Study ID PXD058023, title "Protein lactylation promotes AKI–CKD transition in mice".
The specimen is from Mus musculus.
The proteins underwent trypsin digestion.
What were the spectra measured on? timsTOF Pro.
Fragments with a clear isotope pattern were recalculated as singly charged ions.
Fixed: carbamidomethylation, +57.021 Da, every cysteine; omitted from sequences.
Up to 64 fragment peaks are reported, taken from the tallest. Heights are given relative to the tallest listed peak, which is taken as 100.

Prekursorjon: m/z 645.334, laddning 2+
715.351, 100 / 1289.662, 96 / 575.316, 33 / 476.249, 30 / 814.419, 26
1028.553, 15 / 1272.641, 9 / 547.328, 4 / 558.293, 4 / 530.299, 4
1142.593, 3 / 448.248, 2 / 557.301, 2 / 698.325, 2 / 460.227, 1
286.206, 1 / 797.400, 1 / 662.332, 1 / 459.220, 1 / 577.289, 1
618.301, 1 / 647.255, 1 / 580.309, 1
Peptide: FNK[hydroxyisobutyryl]VPEWQR
Probability correct: 90%
Modifications: hydroxyisobutyrylation on K3; Elemental formula: C60H88N16O16; Explained intensity: 92%; Bond coverage: 5 of 8; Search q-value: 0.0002; Protein's organism: Mus musculus; Neutral mass: 1288.653 Da; Residues whose order the peaks leave open: E6-R9
Marked peaks: 459.22 = b3-NH3, 476.25 = b3, 557.30 = b4-H2O, 558.29 = b4-NH3, 575.32 = b4, 618.30 = y4, 698.33 = y5-NH3, 715.35 = y5, 797.40 = y6-NH3, 814.42 = y6, 1028.55 = y7, 1142.59 = y8, 1289.66 = p